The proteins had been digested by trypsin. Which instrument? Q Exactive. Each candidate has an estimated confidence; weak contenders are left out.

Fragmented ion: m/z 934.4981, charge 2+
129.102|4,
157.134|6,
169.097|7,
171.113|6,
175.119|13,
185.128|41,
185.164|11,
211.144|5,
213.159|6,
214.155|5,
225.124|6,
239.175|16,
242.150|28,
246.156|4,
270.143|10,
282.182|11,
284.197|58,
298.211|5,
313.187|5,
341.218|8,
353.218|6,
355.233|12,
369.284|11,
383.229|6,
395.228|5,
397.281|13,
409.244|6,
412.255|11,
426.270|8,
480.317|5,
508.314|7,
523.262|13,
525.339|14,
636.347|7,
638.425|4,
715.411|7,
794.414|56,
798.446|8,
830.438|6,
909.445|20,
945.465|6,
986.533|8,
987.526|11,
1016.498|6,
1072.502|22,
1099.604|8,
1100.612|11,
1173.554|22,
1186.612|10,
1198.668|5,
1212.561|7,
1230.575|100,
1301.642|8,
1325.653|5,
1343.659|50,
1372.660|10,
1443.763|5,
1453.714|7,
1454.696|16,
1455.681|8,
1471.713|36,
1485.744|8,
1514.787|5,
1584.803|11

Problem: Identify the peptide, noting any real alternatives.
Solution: LAVIQLGTYDGTIYNAR - 0.99

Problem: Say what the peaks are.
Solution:
157.134,a2
171.113,int. AV
175.119,y1
185.128,b2
185.164,int. VI-CO
213.159,int. VI
214.155,int. IQ-CO
242.150,int. IQ
246.156,y2
284.197,b3
341.218,int. VIQ
355.233,int. IQL
369.284,a4
397.281,b4
412.255,int. AVIQ
508.314,b5-NH3
523.262,y4
525.339,b5
636.347,y5
638.425,b6
794.414,y7
909.445,y8
1072.502,y9
1173.554,y10
1212.561,y11-H2O
1230.575,y11
1325.653,y12-H2O
1343.659,y12
1453.714,y13-H2O
1454.696,y13-NH3
1471.713,y13
1584.803,y14

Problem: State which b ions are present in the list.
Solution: b2, b3, b4, b5 and b6.